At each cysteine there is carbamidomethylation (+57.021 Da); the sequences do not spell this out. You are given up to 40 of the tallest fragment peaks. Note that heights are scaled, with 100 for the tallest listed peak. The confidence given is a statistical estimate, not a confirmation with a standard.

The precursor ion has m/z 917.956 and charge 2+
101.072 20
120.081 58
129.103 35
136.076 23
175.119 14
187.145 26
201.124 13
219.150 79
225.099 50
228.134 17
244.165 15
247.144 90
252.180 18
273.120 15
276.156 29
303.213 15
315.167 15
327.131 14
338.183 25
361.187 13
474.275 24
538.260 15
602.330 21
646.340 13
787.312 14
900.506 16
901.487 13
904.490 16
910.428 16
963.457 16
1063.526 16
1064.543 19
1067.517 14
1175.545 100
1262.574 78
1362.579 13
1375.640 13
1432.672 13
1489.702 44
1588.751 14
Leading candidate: VFVGGLSPDTSEEQIKE, high
PTMs: none
Share of listed intensity explained: 58%
Bond coverage: 9 of 16
Taxon: Homo sapiens
Ion assignments: 1175.55 y10, 247.14 b2, 219.15 a2, 1262.57 y11, 120.08 Imm-F, 1489.70 y14, 276.16 y2, 101.07 Imm-Q, 228.13 int(GGL), 963.46 y8, 315.17 int(GGLS), 1588.75 y15, 1432.67 y13, 1375.64 y12, 361.19 int(FVGG), 646.34 y5, 201.12 int(LS)

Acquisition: Source species: Homo sapiens. Recorded for this sample: material: cultured cells; method: SILAC triplex (light, medium, heavy), Q Exactive HCD DDA; mixed cell types: embryonic stem cells, embryonic stem cell-derived MSC, bone marrow-derived MSC; extract: chromatin-bound protein fraction; fraction: 1. Which fragmentation method? HCD.